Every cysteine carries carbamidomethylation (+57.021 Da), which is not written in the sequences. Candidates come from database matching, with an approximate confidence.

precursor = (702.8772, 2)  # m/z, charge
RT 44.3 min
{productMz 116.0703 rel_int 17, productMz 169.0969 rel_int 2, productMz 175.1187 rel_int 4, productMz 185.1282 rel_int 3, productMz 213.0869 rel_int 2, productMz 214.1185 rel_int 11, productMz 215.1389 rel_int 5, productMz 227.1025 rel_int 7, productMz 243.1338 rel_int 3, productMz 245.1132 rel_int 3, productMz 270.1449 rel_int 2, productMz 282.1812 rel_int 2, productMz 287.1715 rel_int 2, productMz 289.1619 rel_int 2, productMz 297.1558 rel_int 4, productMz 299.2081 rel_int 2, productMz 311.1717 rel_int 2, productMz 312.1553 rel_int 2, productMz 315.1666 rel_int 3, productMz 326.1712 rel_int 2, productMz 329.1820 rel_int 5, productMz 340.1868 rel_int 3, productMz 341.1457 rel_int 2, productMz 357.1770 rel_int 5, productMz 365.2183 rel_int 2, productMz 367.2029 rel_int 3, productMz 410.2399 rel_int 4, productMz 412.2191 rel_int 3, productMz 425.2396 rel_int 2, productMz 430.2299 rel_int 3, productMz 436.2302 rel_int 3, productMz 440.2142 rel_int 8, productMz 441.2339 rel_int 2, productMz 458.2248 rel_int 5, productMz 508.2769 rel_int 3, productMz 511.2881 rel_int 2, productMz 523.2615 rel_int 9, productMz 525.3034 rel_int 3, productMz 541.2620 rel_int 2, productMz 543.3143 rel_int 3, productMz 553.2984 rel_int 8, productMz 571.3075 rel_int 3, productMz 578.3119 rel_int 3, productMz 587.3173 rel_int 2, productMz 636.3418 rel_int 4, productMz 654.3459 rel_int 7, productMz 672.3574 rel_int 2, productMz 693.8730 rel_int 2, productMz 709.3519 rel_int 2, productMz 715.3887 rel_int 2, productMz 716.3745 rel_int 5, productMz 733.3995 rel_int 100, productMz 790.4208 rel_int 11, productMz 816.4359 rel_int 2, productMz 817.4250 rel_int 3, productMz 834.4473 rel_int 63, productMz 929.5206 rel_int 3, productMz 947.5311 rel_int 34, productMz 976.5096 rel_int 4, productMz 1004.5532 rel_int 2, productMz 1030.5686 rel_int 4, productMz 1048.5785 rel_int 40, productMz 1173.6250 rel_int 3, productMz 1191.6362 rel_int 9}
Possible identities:
  GGVE[Methyl]TLTPISFNR	strong
Modifications: methylation on E4; Molecular formula: C62H101N17O20; Calculated mass: 1403.7409 Da; Mass error: -0.7 ppm; Matched intensity: 80%; Backbone bonds with an ion: 10 of 12; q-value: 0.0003; Measured neutral mass: 1403.740 Da; Order not shown by the fragments: G1-V3
Assigned peaks: 733.3995: y6 | 834.4473: y7 | 1048.5785: y9 | 947.5311: y8 | 214.1185: b3 | 1191.6362: y10 | 523.2615: y4 | 440.2142: b5-H2O | 553.2984: b6-H2O | 227.1025: int. E[Methyl]T-H2O | 654.3459: b7-H2O | 458.2248: b5 | 716.3745: y6-NH3 | 357.1770: b4 | 329.1820: a4 | 215.1389: int. TL | 636.3418: y5 | 1030.5686: y9-H2O | 175.1187: y1 | 430.2299: a5 | 245.1132: int. E[Methyl]T | 929.5206: y8-H2O | 367.2029: y6++ | 543.3143: a6 | 1173.6250: y10-H2O | 571.3075: b6 | 243.1338: int. VE[Methyl] | 817.4250: y7-NH3 | 436.2302: y3 | 693.8730: precursor-H2O++ | 816.4359: y7-H2O | 289.1619: y2 | 672.3574: b7 | 587.3173: y10-H2O++ | 715.3887: y6-H2O

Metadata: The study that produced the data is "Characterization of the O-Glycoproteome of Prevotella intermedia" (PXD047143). Derived from Prevotella intermedia ATCC 25611 = DSM 20706. Conditions of this sample: strain: ATCC 25611. The enzyme used for digestion was trypsin. The experiment used Orbitrap Fusion Lumos as its mass spectrometer.